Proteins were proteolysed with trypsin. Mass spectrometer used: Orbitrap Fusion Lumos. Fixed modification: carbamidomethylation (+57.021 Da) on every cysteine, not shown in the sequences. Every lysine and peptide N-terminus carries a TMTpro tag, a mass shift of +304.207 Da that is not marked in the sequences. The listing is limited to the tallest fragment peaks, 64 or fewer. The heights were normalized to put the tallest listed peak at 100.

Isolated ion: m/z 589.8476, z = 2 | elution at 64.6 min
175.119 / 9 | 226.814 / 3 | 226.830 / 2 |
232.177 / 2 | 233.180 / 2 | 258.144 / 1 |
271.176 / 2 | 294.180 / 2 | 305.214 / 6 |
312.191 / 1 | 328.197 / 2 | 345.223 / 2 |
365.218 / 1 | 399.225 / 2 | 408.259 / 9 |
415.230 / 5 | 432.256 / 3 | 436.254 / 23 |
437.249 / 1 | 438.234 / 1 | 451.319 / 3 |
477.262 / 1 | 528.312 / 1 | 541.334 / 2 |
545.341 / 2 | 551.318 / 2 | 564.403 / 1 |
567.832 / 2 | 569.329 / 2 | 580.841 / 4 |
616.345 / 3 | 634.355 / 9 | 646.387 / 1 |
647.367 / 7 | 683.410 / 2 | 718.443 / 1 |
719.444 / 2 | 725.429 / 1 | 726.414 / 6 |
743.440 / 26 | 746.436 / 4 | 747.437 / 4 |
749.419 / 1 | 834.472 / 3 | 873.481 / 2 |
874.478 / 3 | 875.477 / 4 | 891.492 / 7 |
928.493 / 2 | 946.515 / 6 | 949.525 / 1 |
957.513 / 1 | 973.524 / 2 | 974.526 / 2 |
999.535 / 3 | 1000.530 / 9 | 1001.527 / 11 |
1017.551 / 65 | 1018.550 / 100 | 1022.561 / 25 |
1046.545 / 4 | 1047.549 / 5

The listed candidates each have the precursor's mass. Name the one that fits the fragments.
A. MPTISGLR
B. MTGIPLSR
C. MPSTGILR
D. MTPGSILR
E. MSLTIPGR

Choice A (MPTISGLR).

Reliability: 0.99
Peaks accounted for: 743.440 y7, 436.254 b1, 175.119 y1, 634.355 b3, 408.259 a1, 891.492 b6, 726.414 y7-NH3, 305.214 whole tag, 415.230 y4-NH3, 747.437 b4, 580.841 precursor-H2O++, 616.345 b3-H2O, 834.472 b5, 432.256 y4, 294.180 internal PTI-H2O, 328.197 y3-NH3, 399.225 internal PTIS, 345.223 y3, 719.444 a4, 271.176 y2-NH3, 545.341 y5, 873.481 b6-H2O, 569.329 internal PTISGL, 528.312 y5-NH3, 312.191 internal PTI, 725.429 y7-H2O, 646.387 y6, 258.144 internal ISG